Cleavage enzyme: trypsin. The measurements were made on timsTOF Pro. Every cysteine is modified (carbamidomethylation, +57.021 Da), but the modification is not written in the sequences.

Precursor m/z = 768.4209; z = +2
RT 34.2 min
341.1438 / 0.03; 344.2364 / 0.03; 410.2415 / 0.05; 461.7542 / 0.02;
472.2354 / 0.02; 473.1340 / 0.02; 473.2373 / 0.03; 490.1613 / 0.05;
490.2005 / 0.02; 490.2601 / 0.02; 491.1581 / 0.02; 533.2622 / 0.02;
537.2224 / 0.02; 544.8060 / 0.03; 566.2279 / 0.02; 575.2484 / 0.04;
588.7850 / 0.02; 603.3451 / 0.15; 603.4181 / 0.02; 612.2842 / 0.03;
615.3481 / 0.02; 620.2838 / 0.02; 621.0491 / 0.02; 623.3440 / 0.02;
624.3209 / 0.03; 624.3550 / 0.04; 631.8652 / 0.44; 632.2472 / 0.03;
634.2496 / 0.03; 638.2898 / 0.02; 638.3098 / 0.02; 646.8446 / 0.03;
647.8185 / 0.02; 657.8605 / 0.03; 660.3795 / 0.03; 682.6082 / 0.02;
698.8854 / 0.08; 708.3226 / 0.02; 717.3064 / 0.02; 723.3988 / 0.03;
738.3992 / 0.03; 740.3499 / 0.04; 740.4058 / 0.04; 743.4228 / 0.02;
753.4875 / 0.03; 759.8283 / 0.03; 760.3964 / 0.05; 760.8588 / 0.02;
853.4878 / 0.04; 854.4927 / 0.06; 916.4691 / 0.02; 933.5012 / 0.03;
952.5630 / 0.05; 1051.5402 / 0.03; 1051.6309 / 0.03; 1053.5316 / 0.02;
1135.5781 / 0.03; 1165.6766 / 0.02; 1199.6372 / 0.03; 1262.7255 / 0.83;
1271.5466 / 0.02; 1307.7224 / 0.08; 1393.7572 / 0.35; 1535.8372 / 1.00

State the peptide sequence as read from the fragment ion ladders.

The precursor appears at m/z 768.4209 with charge 2+; its neutral mass is 1534.827 Da.

We read the y series from the C-terminus, starting from water plus a proton (19.018):
y? 603.3451: +584.3273 = residues not identified by this step
y? 740.4058: +137.0607 = H
y? 853.4878: +113.0820 = L/I
y? 952.5630: +99.0752 = V
y? 1051.6309: +99.0679 = V
y? 1165.6766: +114.0457 = N
y? 1262.7255: +97.0489 = P
y? 1393.7572: +131.0317 = M
Mass difference, last y ion to MH+: 142.08 = a gap consistent with A + A

Sequence with mass gaps: <142.08>MPNVVLH<584.3273>. Mass does not tell L from I, so L stands for either.

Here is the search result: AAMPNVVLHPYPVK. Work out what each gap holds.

The gap of 142.08 is AA, calculated 142.074.
The gap of 584.3273 is PYPVK, calculated 584.332.
Total: 1534.833 Da calculated, 1534.827 Da from the precursor.

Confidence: secure
Matched peaks: internal PNVV at 410.2415, y5 at 603.3451, y11-NH3 2+ at 623.3440, y11 2+ at 631.8652, internal PNVVLH at 660.3795, y6 at 740.4058, y7 at 853.4878, b9-NH3 at 916.4691, b9 at 933.5012, y8 at 952.5630, y9 at 1051.6309, y10 at 1165.6766, y11 at 1262.7255, y12 at 1393.7572, prec at 1535.8372